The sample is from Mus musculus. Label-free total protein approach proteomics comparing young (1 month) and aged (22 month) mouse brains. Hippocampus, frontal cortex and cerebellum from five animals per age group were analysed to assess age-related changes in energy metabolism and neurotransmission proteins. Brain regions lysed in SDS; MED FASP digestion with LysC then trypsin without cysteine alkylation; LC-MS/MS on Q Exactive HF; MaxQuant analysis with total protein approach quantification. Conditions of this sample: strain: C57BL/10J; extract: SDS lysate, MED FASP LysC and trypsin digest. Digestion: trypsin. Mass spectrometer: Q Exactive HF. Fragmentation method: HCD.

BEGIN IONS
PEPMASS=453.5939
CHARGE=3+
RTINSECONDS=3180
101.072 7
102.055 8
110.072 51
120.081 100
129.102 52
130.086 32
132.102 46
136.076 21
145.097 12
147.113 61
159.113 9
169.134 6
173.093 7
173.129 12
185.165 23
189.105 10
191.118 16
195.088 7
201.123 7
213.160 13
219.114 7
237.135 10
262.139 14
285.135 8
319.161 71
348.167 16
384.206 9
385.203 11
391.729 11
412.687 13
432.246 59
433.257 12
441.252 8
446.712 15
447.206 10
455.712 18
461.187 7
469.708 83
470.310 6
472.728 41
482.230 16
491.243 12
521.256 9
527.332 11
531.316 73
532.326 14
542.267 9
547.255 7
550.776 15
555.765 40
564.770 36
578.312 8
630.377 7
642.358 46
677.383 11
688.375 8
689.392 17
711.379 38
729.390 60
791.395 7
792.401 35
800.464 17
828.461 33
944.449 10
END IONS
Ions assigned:
y1: 147.113
y2: 262.139
y3: 319.161
y4: 432.246
y5: 531.316
y6: 630.377
b4: 470.310
b5: 527.332
b6: 642.358
b7: 729.390
b8: 828.461
y1-H2O: 129.102
y1-NH3: 130.086
b7-H2O: 711.379
a8: 800.464
Top candidate: LRSIGDSVVIGDK
Reliability: 0.99
PTMs: none
Molecular formula: C58H103N17O20
Intensity explained: 40%
Protein's organism: Mus musculus
Order not fixed by the main ion series: L1-I4